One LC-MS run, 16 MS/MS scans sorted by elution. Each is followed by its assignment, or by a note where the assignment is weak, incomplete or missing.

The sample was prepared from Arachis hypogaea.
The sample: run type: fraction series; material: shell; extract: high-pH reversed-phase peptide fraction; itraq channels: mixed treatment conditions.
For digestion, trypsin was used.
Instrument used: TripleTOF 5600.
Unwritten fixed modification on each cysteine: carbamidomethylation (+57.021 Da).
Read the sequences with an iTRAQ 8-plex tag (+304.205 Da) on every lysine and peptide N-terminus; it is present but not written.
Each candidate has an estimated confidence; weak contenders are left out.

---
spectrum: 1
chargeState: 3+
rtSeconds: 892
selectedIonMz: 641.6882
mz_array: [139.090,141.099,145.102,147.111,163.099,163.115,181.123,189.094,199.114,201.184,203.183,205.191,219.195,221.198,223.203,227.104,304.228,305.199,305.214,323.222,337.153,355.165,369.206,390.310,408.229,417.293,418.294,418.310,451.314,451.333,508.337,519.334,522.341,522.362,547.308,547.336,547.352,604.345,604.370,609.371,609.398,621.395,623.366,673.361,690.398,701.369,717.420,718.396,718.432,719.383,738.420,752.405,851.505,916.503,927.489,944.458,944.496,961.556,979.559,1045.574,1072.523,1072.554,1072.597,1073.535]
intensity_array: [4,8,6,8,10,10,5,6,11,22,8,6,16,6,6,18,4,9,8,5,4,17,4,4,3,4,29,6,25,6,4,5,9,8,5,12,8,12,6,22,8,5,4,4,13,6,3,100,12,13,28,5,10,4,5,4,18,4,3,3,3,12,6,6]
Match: IEGNPEQIESAK
Posterior probability: 0.99
Fragment matches:
mz,ion
227.104,internal PE
305.199,y3++
418.294,b1+
451.314,y1+
519.334,a2+
522.362,y2+
547.336,b2+
604.370,b3+
609.398,y3+
701.369,b4-NH3+
718.396,b4+
738.420,y4+
851.505,y5+
916.503,a6+
927.489,b6-NH3+
944.496,b6+
961.556,y6-H2O+
979.559,y6+
1072.554,b7+

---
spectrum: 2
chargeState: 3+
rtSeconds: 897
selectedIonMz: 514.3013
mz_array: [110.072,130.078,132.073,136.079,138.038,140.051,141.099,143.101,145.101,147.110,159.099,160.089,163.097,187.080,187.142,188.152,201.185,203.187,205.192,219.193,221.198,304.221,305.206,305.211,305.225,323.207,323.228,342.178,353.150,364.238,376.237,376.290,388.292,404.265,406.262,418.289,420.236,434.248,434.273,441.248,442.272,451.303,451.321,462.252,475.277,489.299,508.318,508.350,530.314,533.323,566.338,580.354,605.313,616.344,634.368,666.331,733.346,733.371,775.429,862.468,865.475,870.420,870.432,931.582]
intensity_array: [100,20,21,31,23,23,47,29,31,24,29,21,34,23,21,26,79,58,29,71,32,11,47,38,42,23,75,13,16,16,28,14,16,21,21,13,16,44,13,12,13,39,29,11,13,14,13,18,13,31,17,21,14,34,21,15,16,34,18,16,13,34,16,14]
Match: EVTVEVEK
Posterior probability: 0.90
Fragment matches:
mz,ion
305.211,cleaved tag
406.262,a1+
434.248,b1+
451.321,y1+
533.323,b2+
580.354,y2+
616.344,b3-H2O+
634.368,b3+
862.468,b5+

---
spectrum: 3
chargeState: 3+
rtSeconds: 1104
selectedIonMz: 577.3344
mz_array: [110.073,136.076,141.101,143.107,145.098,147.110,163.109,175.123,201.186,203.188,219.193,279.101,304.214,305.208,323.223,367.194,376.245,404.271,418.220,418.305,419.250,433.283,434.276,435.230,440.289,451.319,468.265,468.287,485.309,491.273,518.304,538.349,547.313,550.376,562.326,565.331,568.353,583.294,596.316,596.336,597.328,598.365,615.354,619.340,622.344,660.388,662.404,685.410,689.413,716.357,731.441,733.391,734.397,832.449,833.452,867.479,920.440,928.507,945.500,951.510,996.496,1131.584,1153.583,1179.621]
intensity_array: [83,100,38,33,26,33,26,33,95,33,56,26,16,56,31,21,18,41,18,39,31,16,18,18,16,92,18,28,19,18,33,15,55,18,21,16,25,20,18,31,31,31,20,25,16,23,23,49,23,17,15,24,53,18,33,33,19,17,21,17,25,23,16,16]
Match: NQIAQSVSFK
Posterior probability: 0.90
Fragment matches:
mz,ion
305.208,cleaved tag
419.250,b1+
451.319,y1+
547.313,b2+
660.388,b3+
685.410,y3+
731.441,b4+
928.507,b6-H2O+

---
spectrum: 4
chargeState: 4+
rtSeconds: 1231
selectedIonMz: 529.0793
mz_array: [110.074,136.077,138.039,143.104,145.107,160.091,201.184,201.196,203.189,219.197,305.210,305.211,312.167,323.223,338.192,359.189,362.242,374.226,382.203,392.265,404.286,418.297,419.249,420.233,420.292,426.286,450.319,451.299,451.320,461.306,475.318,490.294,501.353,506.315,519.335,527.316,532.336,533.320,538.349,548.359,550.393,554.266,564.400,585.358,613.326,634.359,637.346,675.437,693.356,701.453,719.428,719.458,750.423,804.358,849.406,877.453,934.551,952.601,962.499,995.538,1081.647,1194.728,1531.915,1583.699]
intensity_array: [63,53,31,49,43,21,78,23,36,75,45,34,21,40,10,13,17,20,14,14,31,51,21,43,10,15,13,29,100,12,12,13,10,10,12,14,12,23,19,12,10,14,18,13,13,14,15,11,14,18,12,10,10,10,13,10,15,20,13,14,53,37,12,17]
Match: NKTELLNQLK
Posterior probability: 0.99
Fragment matches:
mz,ion
305.211,cleaved tag
419.249,b1+
426.286,b2++
451.320,y1+
564.400,y2+
675.437,y3-NH3+
952.601,b3+
1081.647,b4+
1194.728,b5+
1531.915,b8-H2O+

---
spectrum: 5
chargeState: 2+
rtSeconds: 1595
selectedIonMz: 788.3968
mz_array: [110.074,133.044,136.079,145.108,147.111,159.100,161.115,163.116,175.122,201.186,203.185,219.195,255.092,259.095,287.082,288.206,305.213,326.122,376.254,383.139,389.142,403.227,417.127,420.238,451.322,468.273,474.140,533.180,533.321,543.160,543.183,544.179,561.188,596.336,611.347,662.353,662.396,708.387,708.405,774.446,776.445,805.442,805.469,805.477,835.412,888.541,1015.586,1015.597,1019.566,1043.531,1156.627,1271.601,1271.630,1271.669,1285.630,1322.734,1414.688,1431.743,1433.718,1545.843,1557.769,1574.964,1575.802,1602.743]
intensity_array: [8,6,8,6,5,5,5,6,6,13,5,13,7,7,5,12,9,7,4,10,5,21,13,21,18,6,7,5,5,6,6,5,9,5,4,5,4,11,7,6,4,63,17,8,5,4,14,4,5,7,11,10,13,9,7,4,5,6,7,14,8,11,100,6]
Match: DLELLMMHNR
Posterior probability: 0.90
Fragment matches:
mz,ion
110.074,Imm-H
305.213,cleaved tag
420.238,b1+
533.321,b2+
662.353,b3+
888.541,b5+
1019.566,b6+
1043.531,y8+

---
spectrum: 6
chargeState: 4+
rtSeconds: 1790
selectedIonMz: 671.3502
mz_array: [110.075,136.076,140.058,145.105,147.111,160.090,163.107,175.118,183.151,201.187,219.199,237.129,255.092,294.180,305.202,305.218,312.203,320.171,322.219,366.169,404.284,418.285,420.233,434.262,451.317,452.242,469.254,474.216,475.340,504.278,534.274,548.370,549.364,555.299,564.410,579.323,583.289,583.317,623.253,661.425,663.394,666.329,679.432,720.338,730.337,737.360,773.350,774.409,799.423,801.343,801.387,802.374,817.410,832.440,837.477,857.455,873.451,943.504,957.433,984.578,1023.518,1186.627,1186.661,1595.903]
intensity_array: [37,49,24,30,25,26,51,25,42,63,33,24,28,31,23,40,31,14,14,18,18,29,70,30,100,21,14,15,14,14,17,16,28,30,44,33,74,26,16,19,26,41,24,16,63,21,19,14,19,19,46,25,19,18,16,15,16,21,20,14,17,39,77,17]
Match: DYM[Oxidation]APSTPITVPWSHDLK
Posterior probability: 0.90
Fragment matches:
mz,ion
136.076,Imm-Y
420.233,b1+
451.317,y1+
555.299,a2+
564.410,y2+
661.425,y3-H2O+
679.432,y3+
730.337,b3+
801.387,b4+
1186.661,y7+

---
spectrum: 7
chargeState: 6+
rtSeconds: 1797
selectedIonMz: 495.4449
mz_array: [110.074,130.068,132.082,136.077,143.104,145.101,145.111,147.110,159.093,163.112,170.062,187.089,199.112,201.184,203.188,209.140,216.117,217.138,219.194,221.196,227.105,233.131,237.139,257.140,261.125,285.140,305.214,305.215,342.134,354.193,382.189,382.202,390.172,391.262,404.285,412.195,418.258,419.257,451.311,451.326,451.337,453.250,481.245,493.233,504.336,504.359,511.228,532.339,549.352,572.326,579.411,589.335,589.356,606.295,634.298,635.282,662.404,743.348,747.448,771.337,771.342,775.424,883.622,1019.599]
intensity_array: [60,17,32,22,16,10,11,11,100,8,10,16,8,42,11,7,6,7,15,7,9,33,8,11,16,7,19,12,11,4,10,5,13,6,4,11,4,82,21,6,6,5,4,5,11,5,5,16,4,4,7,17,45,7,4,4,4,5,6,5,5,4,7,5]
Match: NLGWPYEPFHVPEDVKK
Posterior probability: 0.90
Fragment matches:
mz,ion
110.074,Imm-H
136.077,Imm-Y
159.093,Imm-W
305.214,cleaved tag
391.262,a1+
419.257,b1+
451.311,y1+
504.336,a2+
511.228,internal EPFH
532.339,b2+
549.352,y4++
572.326,b3-NH3+
589.356,b3+
662.404,y6++
771.342,internal PYEPFH
775.424,b4+
883.622,y2+

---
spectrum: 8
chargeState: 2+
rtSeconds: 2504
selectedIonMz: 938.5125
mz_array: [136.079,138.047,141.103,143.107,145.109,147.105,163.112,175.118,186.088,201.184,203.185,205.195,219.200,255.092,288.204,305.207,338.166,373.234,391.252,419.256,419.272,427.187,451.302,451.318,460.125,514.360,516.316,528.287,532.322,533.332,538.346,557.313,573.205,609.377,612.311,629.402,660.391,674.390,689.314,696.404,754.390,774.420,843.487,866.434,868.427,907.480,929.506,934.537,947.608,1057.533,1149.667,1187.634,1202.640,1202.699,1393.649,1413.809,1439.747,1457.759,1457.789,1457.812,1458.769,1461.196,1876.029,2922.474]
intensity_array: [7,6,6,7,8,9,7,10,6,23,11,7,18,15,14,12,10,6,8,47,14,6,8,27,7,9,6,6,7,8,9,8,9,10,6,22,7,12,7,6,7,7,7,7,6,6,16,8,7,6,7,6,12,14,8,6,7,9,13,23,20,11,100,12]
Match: NPGTPLFTDDILLR
Posterior probability: 0.90
Fragment matches:
mz,ion
175.118,y1+
288.204,y2+
419.256,b1+
516.316,b2+
629.402,y5+
674.390,b4+
689.314,internal PLFTDD
754.390,b5-NH3+
929.506,precursor-H2O++
1202.699,y10+
1457.759,b11-H2O+
1457.789,y13+
1458.769,b11-NH3+

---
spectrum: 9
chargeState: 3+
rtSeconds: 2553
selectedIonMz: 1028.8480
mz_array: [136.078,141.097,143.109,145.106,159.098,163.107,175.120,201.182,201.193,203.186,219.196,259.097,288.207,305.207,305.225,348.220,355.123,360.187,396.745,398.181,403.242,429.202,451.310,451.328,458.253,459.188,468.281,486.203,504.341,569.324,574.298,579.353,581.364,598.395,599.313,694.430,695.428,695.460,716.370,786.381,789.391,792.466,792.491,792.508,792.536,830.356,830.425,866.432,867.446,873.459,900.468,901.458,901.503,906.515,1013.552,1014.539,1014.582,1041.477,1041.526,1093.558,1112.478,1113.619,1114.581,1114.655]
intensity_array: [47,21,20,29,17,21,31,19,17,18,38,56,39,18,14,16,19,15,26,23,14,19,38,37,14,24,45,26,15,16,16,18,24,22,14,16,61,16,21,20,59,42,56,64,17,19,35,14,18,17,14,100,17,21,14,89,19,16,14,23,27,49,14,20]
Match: YTFNALVSQQDLDDTYNPPFK
Posterior probability: 0.99
Fragment matches:
mz,ion
136.078,Imm-Y
305.207,cleaved tag
348.220,y3++
396.745,y4++
451.310,y1+
468.281,b1+
569.324,b2+
581.364,y2-NH3+
598.395,y2+
695.428,y3+
716.370,b3+
792.491,y4+
830.425,b4+
901.458,b5+
906.515,y5+
1014.539,b6+
1113.619,b7+

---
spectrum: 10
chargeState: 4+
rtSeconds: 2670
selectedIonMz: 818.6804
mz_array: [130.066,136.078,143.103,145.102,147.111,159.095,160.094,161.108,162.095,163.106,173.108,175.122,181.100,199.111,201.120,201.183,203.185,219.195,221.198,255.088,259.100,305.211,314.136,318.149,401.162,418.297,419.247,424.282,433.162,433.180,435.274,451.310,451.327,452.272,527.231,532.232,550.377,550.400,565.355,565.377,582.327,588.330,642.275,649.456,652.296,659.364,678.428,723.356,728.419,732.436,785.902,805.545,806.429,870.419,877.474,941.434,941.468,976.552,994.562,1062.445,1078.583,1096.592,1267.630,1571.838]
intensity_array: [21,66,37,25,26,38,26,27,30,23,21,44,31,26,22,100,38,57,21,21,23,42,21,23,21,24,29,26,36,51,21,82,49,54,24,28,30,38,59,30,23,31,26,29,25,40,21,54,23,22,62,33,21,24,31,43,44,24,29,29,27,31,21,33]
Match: FLLQSTVVNPNTDVDDLPADTFNK
Posterior probability: 0.60
Other candidates: another sequence or form, 0.40
Fragment matches:
mz,ion
305.211,cleaved tag
424.282,a1+
451.310,y1+
452.272,b1+
565.355,b2+
1078.583,y7-H2O+
1096.592,y7+

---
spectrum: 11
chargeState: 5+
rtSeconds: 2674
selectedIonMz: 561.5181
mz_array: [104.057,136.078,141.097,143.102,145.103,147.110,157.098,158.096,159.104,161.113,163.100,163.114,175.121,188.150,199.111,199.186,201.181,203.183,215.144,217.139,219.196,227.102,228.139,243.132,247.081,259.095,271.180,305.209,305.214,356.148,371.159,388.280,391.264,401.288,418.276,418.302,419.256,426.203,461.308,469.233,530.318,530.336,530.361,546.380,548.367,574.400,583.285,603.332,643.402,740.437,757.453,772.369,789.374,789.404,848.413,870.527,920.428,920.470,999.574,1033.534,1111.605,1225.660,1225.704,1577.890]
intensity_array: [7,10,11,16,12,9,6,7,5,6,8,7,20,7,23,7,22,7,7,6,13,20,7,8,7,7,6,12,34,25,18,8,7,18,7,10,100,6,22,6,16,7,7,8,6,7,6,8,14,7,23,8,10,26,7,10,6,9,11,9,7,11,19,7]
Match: NPSADMLLKPEELNLELIR
Posterior probability: 0.99
Fragment matches:
mz,ion
175.121,y1+
271.180,y2-NH3+
305.209,cleaved tag
391.264,a1+
401.288,y3+
419.256,b1+
530.336,y4+
603.332,b3+
643.402,y5+
740.437,y6-NH3+
757.453,y6+
772.369,b5-NH3+
789.404,b5+
870.527,y7+
920.428,b6+
999.574,y8+
1033.534,b7+
1111.605,y9-NH3+
1225.660,y10+

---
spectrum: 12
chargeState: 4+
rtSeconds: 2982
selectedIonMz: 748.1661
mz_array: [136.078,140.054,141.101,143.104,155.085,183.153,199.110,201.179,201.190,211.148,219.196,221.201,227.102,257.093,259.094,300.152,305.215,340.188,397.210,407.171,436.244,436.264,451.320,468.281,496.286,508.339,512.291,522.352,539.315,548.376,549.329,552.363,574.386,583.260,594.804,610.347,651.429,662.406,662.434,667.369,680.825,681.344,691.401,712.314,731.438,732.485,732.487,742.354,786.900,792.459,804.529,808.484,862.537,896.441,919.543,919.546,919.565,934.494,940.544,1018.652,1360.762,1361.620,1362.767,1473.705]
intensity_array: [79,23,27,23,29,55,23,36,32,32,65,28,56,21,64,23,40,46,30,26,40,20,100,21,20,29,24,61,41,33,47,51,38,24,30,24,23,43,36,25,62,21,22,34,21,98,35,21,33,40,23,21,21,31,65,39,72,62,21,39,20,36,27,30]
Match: MLLSLGVAGSEPGIEGEEIAPLAK
Posterior probability: 0.90
Fragment matches:
mz,ion
305.215,cleaved tag
451.320,y1+
522.352,y2+
549.329,b2+
662.434,b3+
731.438,b4-H2O+
732.487,y4+
862.537,b5+
919.565,b6+
1360.762,y10+
1362.767,b11+

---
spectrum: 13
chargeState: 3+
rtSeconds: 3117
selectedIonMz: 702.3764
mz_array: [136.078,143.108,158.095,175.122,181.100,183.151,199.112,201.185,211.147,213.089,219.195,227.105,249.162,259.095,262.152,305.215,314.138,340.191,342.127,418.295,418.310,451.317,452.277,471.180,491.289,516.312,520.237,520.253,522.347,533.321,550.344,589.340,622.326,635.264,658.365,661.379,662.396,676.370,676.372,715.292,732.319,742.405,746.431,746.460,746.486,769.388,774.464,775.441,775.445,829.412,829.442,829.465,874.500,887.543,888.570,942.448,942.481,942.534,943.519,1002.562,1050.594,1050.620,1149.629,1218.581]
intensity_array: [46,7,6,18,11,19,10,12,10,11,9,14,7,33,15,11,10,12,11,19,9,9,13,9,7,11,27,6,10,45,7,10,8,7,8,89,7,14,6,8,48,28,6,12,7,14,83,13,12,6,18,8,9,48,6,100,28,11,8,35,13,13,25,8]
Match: LDQLIYIPLPDEESR
Posterior probability: 0.99
Fragment matches:
mz,ion
136.078,Imm-Y
158.095,y1-NH3+
175.122,y1+
262.152,y2+
342.127,internal PDE
418.295,b1+
520.237,y4+
533.321,b2+
635.264,y5+
661.379,b3+
715.292,y6-NH3+
732.319,y6+
774.464,b4+
887.543,b5+
942.448,y8+
1050.620,b6+
1218.581,y10+

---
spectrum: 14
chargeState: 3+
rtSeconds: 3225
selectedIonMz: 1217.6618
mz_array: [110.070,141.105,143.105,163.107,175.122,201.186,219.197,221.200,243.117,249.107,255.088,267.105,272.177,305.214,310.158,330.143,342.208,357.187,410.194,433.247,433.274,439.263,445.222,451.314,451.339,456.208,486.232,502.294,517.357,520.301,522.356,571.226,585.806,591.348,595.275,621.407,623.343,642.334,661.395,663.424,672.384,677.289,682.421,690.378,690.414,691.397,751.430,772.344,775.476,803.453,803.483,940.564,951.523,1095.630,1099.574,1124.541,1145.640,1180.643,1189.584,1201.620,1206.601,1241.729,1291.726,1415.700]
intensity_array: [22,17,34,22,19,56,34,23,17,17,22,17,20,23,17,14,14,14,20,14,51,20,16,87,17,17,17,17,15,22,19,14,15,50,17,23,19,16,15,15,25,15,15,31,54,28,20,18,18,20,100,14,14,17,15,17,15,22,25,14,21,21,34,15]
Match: QSAVIPLLDLAQQQHGGWLPVSAMNAVAK
Posterior probability: 0.90
Fragment matches:
mz,ion
110.070,Imm-H
305.214,cleaved tag
433.274,b1+
451.314,y1+
502.294,b2-H2O+
520.301,b2+
522.356,y2+
591.348,b3+
690.414,b4+
803.483,b5+
1095.630,y8+
1180.643,b19++
1241.729,b9+
1291.726,y10+

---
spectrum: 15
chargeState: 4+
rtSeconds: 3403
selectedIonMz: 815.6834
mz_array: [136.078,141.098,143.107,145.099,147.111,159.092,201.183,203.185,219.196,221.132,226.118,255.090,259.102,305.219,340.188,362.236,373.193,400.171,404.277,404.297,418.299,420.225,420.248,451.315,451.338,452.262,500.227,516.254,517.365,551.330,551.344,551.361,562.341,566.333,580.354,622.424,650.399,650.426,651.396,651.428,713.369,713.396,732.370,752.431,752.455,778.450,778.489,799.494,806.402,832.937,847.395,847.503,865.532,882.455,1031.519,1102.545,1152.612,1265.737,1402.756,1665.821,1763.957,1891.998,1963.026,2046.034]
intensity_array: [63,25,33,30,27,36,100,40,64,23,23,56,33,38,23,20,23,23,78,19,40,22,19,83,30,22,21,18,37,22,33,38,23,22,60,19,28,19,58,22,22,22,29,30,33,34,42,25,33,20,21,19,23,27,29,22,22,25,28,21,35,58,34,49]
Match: VFVQPNYLHNFVQATFNALTAEK
Posterior probability: 0.99
Fragment matches:
mz,ion
136.078,Imm-Y
404.277,b1+
451.315,y1+
551.344,b2+
562.341,y2-H2O+
580.354,y2+
622.424,a3+
650.426,b3+
651.396,y3+
752.455,y4+
778.489,b4+
847.503,y5-H2O+
865.532,y5+
1265.737,b8+
1402.756,b9+

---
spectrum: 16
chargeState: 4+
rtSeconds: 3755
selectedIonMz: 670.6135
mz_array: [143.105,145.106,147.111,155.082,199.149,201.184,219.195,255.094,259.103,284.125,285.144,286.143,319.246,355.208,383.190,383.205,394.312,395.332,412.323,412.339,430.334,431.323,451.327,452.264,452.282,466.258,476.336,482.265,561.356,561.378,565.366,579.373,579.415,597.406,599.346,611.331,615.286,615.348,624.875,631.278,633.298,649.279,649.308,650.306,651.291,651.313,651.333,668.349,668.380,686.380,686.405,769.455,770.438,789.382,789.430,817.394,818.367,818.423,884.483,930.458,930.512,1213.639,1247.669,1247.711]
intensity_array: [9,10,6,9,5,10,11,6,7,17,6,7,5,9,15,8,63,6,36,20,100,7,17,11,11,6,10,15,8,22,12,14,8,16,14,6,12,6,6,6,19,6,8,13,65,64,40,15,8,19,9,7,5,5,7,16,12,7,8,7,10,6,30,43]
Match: FFSMLPGEVVLASLDGFNK
Posterior probability: 0.90
Fragment matches:
mz,ion
451.327,y1+
452.282,b1+
565.366,y2+
599.346,b2+
668.380,b3-H2O+
686.380,b3+
769.455,y4+
884.483,y5+
930.512,b5+
1213.639,b8+